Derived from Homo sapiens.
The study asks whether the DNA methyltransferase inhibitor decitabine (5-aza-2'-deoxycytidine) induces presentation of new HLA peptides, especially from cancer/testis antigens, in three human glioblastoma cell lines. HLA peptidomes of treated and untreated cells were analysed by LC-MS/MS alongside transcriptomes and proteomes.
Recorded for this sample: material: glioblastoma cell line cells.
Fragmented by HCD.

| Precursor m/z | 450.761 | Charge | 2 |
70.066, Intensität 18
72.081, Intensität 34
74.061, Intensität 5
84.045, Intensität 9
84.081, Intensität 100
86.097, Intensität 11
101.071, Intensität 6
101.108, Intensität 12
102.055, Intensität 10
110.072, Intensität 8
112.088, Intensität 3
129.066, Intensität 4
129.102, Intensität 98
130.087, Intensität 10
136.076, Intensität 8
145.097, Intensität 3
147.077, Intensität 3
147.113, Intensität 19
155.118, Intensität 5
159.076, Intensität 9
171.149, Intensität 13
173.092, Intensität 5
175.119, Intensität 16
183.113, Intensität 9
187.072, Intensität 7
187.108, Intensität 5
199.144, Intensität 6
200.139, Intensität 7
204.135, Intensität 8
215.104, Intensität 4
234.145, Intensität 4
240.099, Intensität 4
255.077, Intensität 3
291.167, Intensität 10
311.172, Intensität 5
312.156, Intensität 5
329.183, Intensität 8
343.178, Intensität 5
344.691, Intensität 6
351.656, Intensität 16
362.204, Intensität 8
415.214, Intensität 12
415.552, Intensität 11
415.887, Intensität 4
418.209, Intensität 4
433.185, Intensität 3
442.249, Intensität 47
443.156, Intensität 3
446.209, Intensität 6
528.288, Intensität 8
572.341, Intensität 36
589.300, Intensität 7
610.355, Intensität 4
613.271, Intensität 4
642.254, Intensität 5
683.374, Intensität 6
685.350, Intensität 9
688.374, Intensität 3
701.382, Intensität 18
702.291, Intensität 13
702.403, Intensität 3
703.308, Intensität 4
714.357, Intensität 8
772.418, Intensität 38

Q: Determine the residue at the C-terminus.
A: K = lysine.

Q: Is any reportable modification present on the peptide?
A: No.

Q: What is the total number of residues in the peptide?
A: The peptide has 9 residues.

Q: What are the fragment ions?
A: y1 +K at 147.113 | y2 +G at 204.135 | y3 +S at 291.167 | y4 +A at 362.204 | y6 +PL at 572.341 | y7 +E at 701.382 | y8 +A at 772.418 | b2 +KA at 200.139 | b3 +E at 329.183 | b6 +PLA at 610.355 | y1-H2O at 129.102 | y1-NH3 at 130.087 | y2-NH3 at 187.108 | y4-NH3^2 at 173.092 | y7-H2O at 683.374 | b2-NH3 at 183.113 | b3-H2O at 311.172 | b3-NH3 at 312.156 | a1 at 101.108 | prec-NH3^2 at 442.249 | imm(P) at 70.066 | imm(E-H2O) at 84.045 | imm(K-NH3) at 84.081 | imm(L/I) at 86.097 | imm(E) at 102.055

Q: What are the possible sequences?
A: KAEPLASGK
Confidence: 0.99

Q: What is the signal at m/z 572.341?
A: That peak, m/z 572.341, is y6: the last 6 residues (PLASGK), charge 1+.

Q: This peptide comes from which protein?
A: G protein-regulated inducer of neurite outgrowth 1 (GPRIN1, Q7Z2K8), residues 677 to 685.

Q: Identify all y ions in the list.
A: y1, y2, y3, y4, y6, y7 and y8.

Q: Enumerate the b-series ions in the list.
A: b2, b3 and b6.